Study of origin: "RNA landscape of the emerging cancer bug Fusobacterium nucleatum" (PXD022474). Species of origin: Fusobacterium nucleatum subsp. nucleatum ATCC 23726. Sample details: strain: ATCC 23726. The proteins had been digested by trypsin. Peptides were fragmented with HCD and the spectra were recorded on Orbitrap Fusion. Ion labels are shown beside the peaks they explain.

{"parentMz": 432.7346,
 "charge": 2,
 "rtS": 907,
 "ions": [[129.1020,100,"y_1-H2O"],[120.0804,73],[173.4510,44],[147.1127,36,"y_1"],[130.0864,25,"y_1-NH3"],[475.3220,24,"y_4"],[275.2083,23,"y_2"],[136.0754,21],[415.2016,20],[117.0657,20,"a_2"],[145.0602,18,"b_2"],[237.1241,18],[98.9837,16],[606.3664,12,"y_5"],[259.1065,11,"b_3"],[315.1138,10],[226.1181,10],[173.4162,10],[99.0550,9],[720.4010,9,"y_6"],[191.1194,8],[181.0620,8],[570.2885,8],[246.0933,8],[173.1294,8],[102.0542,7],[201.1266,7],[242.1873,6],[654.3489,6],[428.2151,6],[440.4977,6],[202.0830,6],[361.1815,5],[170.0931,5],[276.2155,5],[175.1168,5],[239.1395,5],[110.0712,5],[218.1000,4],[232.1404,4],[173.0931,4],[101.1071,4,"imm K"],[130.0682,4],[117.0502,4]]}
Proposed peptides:
1. GSNMSIKK (high)
Theoretical neutral mass: 863.4535 Da | Protein match: YARHG domain-containing protein (HMPREF0397_1238, D5RDF3) | Protein's organism: Fusobacterium nucleatum